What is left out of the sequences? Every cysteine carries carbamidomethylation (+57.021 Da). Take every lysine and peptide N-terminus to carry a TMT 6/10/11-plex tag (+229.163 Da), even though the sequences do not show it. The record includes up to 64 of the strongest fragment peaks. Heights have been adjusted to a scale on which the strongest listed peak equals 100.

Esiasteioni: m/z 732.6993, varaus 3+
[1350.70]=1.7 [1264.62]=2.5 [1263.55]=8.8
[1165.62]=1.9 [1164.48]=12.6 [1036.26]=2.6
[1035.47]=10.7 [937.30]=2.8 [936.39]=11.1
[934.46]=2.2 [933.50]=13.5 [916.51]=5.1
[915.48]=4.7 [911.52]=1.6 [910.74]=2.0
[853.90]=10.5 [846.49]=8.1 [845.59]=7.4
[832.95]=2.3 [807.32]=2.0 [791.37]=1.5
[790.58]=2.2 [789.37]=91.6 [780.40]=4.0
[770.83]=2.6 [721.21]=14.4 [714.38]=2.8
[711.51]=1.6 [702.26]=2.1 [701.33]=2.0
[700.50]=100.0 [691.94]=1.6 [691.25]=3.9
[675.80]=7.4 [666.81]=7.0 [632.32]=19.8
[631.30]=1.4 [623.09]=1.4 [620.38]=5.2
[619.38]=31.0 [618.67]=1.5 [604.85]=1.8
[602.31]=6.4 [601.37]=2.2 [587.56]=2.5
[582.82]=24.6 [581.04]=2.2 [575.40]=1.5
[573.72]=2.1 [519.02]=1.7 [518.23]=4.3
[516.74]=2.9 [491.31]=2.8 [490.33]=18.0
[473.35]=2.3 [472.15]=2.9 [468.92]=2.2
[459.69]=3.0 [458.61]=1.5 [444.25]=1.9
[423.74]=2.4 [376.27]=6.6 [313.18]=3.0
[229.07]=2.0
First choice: CSDNTEVEVSNLENK
Reliability: 99%
Monoisotopic mass: 2195.0782 Da; Mass error: -1.0 ppm; Backbone bonds with an ion: 9 of 14; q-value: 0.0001; Protein: Anillin (ANLN, Q9NQW6); Position in protein: 71-85; Taxon: Homo sapiens; Observed mass: 2195.076 Da
Peaks accounted for: 376.27: y1+, 423.74: y5++, 490.33: y2+, 491.31: y2+ M+1, 516.74: y7++, 518.23: b7++, 573.72: b8-H2O++, 582.82: b8++, 601.37: y3-H2O+, 602.31: y3-NH3+, 619.38: y3+, 620.38: y3+ M+1, 632.32: b9++, 666.81: b10-H2O++, 675.80: b10++, 714.38: y4-H2O+, 780.40: b12-H2O++, 789.37: b12++ or b5-H2O+, 807.32: b5+, 846.49: y5+, 853.90: b13++, 915.48: y6-H2O+, 916.51: y6-NH3+, 933.50: y6+, 934.46: y6+ M+1, 936.39: b6+, 937.30: b6+ M+1, 1035.47: b7+, 1164.48: b8+, 1165.62: b8+ M+1, 1263.55: b9+, 1264.62: b9+ M+1, 1350.70: b10+

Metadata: The specimen is from Homo sapiens. Experimental condition: fraction: 5. The digesting enzyme was trypsin. Spectra were recorded on Orbitrap Fusion Lumos using CID fragmentation. Fragment m/z values are accurate only to about 0.5.